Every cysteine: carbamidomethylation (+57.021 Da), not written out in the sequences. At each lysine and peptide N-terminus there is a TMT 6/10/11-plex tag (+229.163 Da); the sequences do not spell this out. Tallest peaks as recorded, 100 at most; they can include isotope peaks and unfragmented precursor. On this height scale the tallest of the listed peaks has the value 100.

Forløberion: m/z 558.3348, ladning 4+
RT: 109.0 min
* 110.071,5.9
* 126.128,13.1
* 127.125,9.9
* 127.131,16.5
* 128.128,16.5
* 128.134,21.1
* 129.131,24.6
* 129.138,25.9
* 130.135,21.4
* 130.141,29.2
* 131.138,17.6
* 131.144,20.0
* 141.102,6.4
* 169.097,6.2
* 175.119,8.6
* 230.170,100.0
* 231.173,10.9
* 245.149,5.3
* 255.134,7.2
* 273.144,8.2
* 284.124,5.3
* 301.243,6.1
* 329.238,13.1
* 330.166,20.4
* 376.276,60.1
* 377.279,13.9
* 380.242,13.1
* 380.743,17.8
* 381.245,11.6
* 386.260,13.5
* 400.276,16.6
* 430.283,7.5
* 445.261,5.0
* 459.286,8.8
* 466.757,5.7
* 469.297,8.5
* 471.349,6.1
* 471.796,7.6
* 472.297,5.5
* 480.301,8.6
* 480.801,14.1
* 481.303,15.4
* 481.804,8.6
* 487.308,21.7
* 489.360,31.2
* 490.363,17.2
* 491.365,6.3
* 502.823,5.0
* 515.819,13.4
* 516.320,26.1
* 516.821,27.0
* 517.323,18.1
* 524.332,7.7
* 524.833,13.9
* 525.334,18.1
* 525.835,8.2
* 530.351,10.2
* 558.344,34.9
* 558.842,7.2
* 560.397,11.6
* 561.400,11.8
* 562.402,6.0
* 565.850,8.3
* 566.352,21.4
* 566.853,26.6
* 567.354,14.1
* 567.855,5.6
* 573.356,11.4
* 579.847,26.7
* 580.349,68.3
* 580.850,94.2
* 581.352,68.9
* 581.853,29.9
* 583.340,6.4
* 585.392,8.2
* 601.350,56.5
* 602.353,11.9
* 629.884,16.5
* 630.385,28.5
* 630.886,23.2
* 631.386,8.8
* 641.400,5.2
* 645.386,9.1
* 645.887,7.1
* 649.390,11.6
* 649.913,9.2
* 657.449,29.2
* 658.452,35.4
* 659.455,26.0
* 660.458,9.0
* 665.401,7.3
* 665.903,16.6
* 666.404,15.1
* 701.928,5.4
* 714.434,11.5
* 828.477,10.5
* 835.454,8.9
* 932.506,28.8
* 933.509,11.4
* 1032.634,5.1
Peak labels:
y1	376.276
y2	489.360
y3	649.390
y5	835.454
y6	932.506
y6 2+	466.757
y7 2+	645.386
y8 2+	701.928
b1	329.238
b2	400.276
b3	487.308
b4	601.350
b5	714.434
b6	828.477
b8 2+	649.913
y2-H2O	471.349
b3-H2O	469.297
b4-H2O	583.340
b8-NH3 2+	641.400
a1	301.243
a4	573.356
internal PGE	284.124
internal NLK	585.392
intact tag	230.170
tag reporter	126.128
tag reporter	127.125
tag reporter	127.131
tag reporter	128.128
tag reporter	128.134
tag reporter	129.131
tag reporter	129.138
tag reporter	130.135
tag reporter	130.141
tag reporter	131.138
tag reporter	131.144
intact tag isotope	231.173
y1 isotope	377.279
y2 isotope	490.363
y2 2nd isotope	491.365
b4 isotope	602.353
y7 2+ isotope	645.887
y6 isotope	933.509
Proposed peptides:
1) VASNLNLKPGECLK: almost certain
PTMs: only the fixed ones
Theoretical neutral mass: 2229.3124 Da
Error: -1.0 ppm
Matched intensity: 43%
Backbone bonds with an ion: 12 of 13
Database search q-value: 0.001
Observed mass: 2229.310 Da
Order not fixed by the main ion series: G10-E11

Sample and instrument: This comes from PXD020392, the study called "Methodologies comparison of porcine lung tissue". Sample from Sus scrofa domesticus. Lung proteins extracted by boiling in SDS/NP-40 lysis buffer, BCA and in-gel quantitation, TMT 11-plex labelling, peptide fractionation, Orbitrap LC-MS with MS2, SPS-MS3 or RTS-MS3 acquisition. Recorded for this sample: material: lung tissue; tmt mix: control and hydrogen sulfide inhalation lung samples; fraction: fraction 4. Proteins were proteolysed with trypsin. The mass spectrometer used was Orbitrap Fusion Lumos, with HCD as the fragmentation method.